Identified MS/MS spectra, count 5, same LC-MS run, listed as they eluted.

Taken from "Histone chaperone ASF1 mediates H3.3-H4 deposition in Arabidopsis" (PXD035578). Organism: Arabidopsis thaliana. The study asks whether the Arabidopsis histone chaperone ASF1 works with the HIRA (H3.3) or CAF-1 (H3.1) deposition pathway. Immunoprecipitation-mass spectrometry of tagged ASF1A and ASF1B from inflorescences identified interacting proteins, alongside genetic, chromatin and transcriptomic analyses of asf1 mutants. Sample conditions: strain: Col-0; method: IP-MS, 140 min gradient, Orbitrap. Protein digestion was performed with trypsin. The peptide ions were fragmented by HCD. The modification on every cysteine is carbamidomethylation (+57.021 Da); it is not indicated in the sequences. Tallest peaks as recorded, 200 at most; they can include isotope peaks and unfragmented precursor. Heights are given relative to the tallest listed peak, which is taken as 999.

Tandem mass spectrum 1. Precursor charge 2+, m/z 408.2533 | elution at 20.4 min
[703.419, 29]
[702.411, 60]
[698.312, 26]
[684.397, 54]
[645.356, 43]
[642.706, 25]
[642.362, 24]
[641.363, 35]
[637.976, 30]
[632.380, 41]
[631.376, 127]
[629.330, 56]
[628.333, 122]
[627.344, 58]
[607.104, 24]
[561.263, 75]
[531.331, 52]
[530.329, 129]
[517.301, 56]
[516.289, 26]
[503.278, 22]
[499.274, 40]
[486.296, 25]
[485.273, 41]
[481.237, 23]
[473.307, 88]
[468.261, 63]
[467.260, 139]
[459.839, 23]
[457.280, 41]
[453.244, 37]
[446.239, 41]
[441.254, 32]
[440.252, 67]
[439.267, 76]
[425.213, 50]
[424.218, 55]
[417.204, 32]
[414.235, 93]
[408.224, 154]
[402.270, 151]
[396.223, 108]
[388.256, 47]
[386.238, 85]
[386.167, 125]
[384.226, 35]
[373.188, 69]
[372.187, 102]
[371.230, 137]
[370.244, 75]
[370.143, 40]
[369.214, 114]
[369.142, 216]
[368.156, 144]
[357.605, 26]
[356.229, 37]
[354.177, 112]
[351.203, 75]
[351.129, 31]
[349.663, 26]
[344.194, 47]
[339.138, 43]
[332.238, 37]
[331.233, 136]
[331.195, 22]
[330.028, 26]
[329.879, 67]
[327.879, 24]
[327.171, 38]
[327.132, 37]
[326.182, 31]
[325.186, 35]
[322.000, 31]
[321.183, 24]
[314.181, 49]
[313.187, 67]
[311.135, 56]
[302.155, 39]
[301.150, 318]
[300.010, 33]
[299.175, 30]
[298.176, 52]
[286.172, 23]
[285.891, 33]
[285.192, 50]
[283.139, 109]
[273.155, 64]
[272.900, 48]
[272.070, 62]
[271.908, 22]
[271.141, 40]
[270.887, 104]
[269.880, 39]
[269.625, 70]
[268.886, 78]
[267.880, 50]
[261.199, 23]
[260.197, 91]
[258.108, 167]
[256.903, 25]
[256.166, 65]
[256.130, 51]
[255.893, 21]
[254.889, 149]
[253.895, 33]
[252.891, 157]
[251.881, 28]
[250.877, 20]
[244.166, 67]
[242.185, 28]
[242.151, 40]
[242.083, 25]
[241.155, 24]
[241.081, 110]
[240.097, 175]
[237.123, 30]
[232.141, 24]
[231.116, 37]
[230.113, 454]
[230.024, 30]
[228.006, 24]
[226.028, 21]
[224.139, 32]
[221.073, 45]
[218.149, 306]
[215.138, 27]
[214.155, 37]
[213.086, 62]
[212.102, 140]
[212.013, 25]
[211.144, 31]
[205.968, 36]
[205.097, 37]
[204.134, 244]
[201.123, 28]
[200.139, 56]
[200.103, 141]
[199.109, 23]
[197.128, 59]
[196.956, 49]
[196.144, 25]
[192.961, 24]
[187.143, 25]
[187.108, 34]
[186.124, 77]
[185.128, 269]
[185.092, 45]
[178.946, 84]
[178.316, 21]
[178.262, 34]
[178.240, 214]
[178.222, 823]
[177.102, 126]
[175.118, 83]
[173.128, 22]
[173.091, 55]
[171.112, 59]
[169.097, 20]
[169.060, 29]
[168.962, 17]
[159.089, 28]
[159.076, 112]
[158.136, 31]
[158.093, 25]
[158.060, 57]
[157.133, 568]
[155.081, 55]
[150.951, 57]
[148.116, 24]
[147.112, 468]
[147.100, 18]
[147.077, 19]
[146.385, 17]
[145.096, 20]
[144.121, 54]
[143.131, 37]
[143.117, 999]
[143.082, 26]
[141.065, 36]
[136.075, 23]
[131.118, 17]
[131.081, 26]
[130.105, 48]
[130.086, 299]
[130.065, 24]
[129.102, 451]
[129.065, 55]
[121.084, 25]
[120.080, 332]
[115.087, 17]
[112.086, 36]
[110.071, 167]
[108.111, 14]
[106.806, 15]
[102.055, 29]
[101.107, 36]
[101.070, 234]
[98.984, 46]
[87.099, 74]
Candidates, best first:
#1 LATGAALAK	99%
PTMs: none | Elemental formula: C36H66N10O11 | Measured neutral mass: 814.492 Da | Residues whose order the peaks leave open: none
Fragment matches:
157.133: a2
147.112: y1
230.113: int(ATG)
129.102: y1-H2O
301.150: int(ATGA)
218.149: y2
130.086: y1-NH3
185.128: b2
402.270: y4
200.103: int(GAA)
212.102: int(ATG-H2O)
467.260: b6-H2O
331.233: y3
530.329: y6
631.376: y7
396.223: b5-H2O
414.235: b5
473.307: y5
386.238: a5
313.187: int(GAAL)
256.166: int(AAL)
468.261: b6-H2O M+1
702.411: y8
200.139: y2-H2O
684.397: y8-H2O
531.331: y6 M+1
130.105: y1-H2O M+1
485.273: b6
632.380: y7 M+1
302.155: int(ATGA) M+1
332.238: y3 M+1
231.116: int(ATG) M+1
101.107: immonium K
325.186: b4-H2O
158.136: a2 M+1
703.419: y8 M+1
201.123: y2-NH3
148.116: y1 M+1
286.172: b3

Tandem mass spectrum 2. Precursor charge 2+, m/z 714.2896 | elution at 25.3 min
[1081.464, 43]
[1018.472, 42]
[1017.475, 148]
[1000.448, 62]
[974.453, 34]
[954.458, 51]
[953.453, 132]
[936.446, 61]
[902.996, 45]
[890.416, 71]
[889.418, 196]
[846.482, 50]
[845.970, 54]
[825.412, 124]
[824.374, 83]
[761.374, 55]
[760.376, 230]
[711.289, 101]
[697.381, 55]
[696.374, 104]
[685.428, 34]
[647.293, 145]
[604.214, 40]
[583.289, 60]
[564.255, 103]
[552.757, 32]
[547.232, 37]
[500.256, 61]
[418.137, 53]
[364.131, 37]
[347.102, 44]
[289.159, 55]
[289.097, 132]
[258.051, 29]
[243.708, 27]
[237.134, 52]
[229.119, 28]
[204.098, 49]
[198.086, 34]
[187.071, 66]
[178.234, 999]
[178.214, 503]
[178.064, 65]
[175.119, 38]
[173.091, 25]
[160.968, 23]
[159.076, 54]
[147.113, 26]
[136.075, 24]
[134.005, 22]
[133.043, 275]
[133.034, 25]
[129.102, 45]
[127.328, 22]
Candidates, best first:
#1 DACQELM[Oxidation]QM[Oxidation]NR	90%
PTMs: oxidation on M7 and oxidation on M9 | Elemental formula: C53H90N18O22S3 | Measured neutral mass: 1426.565 Da | Residues whose order the peaks leave open: D1-A2, Q4-E5, Q8-M9
Fragment matches:
133.043: immonium C(cam)
760.376: y6-CH4SO
889.418: y7-CH4SO
1017.475: y8-CH4SO
647.293: y5-CH4SO
564.255: y4
711.289: y5
824.374: y6
890.416: y7-CH4SO M+1
187.071: b2
500.256: y4-CH4SO
289.159: y2
761.374: y6-CH4SO M+1
159.076: a2
347.102: b3
1081.464: y8
1018.472: y8-CH4SO M+1
175.119: y1
547.232: y4-NH3

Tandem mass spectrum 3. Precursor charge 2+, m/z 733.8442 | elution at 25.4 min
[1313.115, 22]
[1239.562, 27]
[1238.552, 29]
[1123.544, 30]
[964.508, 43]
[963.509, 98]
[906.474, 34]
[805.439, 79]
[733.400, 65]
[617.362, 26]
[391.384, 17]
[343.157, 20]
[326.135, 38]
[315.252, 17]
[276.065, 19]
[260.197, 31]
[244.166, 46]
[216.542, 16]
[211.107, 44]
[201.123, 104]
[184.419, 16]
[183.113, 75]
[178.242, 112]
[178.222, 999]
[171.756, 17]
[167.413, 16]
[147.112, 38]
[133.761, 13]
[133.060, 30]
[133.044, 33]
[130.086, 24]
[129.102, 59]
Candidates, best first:
#1 EVDCGTSTNGSVIK	99%
PTMs: only the fixed ones | Elemental formula: C58H99N17O25S | Measured neutral mass: 1465.674 Da | Residues whose order the peaks leave open: E1-V2, S7-T8, N9-V12
Fragment matches:
201.123: a2
963.509: y10
805.439: y8
129.102: y1-H2O
211.107: b2-H2O
964.508: y10 M+1
147.112: y1
326.135: b3-H2O
906.474: y9
133.044: immonium C(cam)
260.197: y2
1123.544: y11
1238.552: y12
1239.562: y12 M+1
617.362: y6
130.086: y1-NH3

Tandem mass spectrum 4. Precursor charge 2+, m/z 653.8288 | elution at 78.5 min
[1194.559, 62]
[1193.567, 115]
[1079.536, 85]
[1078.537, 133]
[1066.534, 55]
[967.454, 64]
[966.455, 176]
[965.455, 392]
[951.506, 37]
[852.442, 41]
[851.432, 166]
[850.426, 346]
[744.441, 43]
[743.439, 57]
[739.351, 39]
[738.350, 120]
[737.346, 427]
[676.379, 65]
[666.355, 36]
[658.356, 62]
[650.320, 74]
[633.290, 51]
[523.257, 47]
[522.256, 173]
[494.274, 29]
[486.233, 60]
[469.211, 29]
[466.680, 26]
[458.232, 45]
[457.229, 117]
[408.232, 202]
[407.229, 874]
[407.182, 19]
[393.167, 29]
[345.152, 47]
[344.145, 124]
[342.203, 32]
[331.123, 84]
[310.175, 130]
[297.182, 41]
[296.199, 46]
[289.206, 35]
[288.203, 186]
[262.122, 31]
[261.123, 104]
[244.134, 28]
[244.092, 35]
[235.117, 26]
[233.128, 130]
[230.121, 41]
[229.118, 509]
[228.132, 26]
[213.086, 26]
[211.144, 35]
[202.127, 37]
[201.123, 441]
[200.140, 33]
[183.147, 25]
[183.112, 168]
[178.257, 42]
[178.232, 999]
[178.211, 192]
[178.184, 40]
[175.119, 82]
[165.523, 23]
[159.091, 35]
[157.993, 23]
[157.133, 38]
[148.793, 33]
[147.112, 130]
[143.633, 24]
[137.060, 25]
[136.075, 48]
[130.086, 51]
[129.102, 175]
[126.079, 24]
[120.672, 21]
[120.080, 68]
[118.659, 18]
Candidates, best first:
#1 LDLDLSQDPYK	99%
PTMs: none | Elemental formula: C58H91N13O21 | Measured neutral mass: 1305.643 Da | Residues whose order the peaks leave open: none
Fragment matches:
407.229: y3
229.118: b2
201.123: a2
737.346: y6
965.455: y8
850.426: y7
408.232: y3 M+1
966.455: y8 M+1
129.102: y1-H2O
522.256: y4
851.432: y7 M+1
1078.537: y9
233.128: int(PY-CO)
147.112: y1
310.175: y2
344.145: int(DLD)
738.350: y6 M+1
457.229: b4
1193.567: y10
261.123: int(PY)
1079.536: y9 M+1
331.123: int(SQD)
650.320: y5
967.454: y8 M+2
130.086: y1-NH3
633.290: y5-NH3
136.075: immonium Y
523.257: y4 M+1
345.152: int(DLD) M+1
458.232: b4 M+1
852.442: y7 M+2
230.121: b2 M+1
739.351: y6 M+2
202.127: a2 M+1
244.092: int(QD)
342.203: b3
213.086: int(DP)

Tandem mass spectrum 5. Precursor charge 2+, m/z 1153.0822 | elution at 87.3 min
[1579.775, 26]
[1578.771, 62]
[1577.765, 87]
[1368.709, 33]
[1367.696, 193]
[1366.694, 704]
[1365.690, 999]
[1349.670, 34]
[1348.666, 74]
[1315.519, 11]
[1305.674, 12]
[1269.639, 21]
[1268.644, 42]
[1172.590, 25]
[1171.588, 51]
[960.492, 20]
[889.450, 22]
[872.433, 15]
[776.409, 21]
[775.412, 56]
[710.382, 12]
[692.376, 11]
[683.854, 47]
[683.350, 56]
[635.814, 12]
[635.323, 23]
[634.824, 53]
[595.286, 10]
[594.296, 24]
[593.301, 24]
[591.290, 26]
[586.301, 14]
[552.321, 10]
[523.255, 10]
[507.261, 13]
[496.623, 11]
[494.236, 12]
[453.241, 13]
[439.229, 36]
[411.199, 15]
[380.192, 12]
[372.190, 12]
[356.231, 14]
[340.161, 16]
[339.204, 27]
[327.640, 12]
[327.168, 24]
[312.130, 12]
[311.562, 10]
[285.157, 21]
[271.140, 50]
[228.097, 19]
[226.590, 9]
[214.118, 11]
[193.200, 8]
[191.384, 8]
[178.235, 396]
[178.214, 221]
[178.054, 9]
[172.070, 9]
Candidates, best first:
#1 VNGLSASVPDPPPNANPNLEFR	90%
PTMs: none | Elemental formula: C101H157N29O33 | Measured neutral mass: 2304.150 Da | Residues whose order the peaks leave open: V1-N2, L4-V8, P9-D10, P13-N14, P17-R22
Fragment matches:
1365.690: y12
1366.694: y12 M+1
1367.696: y12 M+2
1577.765: y14
1348.666: y12-NH3
1578.771: y14 M+1
775.412: y6
683.350: y12++
634.824: y11++
1171.588: y10
271.140: b3
683.854: y12++ M+1
1268.644: y11
439.229: int(NPNL)
1349.670: y12-NH3 M+1
1368.709: y12 M+3
591.290: int(PPPNAN)
1579.775: y14 M+2
1172.590: y10 M+1
635.323: y11++ M+1
889.450: y7
1269.639: y11 M+1
776.409: y6 M+1
285.157: int(NGL)
960.492: y8
872.433: y7-NH3
453.241: b5-H2O
380.192: int(PPNA)
494.236: int(PPNAN)
710.382: b8-H2O
372.190: int(NGLS)
214.118: b2
172.070: int(NG)